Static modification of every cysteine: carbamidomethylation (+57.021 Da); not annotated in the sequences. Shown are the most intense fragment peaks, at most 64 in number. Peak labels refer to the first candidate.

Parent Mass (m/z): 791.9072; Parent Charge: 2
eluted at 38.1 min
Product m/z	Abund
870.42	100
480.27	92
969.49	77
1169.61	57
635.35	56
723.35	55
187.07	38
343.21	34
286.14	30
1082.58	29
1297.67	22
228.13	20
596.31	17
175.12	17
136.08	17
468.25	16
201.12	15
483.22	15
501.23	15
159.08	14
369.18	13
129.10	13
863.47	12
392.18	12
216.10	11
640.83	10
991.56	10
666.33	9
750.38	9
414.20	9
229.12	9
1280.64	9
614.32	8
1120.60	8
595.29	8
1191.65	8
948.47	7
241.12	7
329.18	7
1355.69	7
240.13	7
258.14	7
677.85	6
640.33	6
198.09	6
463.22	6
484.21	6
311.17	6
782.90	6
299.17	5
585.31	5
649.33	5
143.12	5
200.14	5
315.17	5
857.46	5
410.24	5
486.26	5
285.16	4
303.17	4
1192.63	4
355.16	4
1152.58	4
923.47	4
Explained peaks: 175.12 -> y(1), 343.21 -> y(3), 480.27 -> y(4), 595.29 -> y(5), 666.33 -> y(6), 723.35 -> y(7), 870.42 -> y(8), 969.49 -> y(9), 1082.58 -> y(10), 1169.61 -> y(11), 585.31 -> y(11)^2+, 1297.67 -> y(12), 649.33 -> y(12)^2+, 187.07 -> b(2), 286.14 -> b(3), 414.20 -> b(4), 501.23 -> b(5), 614.32 -> b(6), 1152.58 -> y(11)-NH3, 1280.64 -> y(12)-NH3, 640.33 -> y(12)-H2O^2+, 640.83 -> y(12)-NH3^2+, 483.22 -> b(5)-H2O, 596.31 -> b(6)-H2O, 159.08 -> a(2), 258.14 -> a(3), 782.90 -> parent-H2O^2+, 198.09 -> internal QS-H2O, 200.14 -> internal VQ-CO, 201.12 -> internal SL, 216.10 -> internal QS, 228.13 -> internal VQ, 299.17 -> internal AVQ, 311.17 -> internal QSL-H2O, 315.17 -> internal VQS, 329.18 -> internal QSL
Proposed sequence: DAVQSLVFGADHPAR (confidence 0.99)
Mods: none
Molecular formula: C69H107N21O22
Monoisotopic mass: 1581.7900 Da
Error: +6.2 ppm
Matched intensity: 74%
Bonds covered: 12 of 14
Observed mass: 1581.800 Da
Stretches of unproven order: D1-A2, P13-A14

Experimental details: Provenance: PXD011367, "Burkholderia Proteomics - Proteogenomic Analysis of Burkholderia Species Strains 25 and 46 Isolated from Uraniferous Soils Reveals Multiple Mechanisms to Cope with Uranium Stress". The specimen is from Burkholderia sp. H5.7(2011). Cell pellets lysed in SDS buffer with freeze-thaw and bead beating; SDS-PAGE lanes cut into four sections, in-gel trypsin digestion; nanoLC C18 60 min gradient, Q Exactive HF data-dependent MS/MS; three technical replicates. Sample conditions: strain: SRS-46; genome: SAMN08567954; material: cells; treatment: untreated (no uranium); dose: 0 µM uranium; time: 1 day; medium: 4 M medium with 0.04% yeast extract. The peptides result from digestion with trypsin.